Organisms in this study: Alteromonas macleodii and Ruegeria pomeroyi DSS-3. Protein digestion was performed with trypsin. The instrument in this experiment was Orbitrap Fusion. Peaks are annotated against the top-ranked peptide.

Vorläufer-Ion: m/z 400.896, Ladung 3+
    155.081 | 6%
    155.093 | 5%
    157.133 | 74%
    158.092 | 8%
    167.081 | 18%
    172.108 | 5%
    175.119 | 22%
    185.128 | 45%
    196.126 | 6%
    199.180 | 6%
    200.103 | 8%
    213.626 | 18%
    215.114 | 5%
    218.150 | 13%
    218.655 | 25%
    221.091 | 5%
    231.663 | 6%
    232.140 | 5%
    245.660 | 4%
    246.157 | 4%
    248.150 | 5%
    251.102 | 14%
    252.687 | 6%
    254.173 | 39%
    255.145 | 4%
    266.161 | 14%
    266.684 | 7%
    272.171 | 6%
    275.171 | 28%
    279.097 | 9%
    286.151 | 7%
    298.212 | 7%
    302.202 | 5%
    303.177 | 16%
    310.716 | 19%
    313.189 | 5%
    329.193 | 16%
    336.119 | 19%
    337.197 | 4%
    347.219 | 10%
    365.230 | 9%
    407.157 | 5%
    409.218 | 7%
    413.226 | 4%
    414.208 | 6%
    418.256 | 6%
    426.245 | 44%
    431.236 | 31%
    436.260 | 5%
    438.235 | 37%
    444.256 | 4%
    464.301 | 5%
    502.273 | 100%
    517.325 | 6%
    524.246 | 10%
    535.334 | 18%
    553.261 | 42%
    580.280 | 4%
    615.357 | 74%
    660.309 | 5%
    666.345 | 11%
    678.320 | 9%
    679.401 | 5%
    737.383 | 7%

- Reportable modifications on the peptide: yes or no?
  Modifications to report: none.

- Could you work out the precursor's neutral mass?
  In daltons, 1199.666, from (m/z − 1.00728) × 3.

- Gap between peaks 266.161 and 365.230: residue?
  gap=99.069; residue=valine (V); residue mass=99.068

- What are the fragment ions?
  218.150 -> y2, 275.171 -> y3, 438.235 -> y4, 553.261 -> y5, 666.345 -> y6, 737.383 -> y7, 266.161 -> b2, 365.230 -> b3, 464.301 -> b4, 535.334 -> b5, 248.150 -> b2-H2O, 347.219 -> b3-H2O, 517.325 -> b5-H2O, 336.119 -> internal DYG, 407.157 -> internal DYGA

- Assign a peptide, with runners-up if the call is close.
  HKVVAIDYGAK
ID confidence: 0.99
Probably mixed in: ALIAQAGR, 2+, precursor 400.24. Ions: 175.119 -> y1, 185.128 -> b2, 232.140 -> y2, 298.212 -> b3, 303.177 -> y3, 431.236 -> y4, 502.273 -> y5, 615.357 -> y6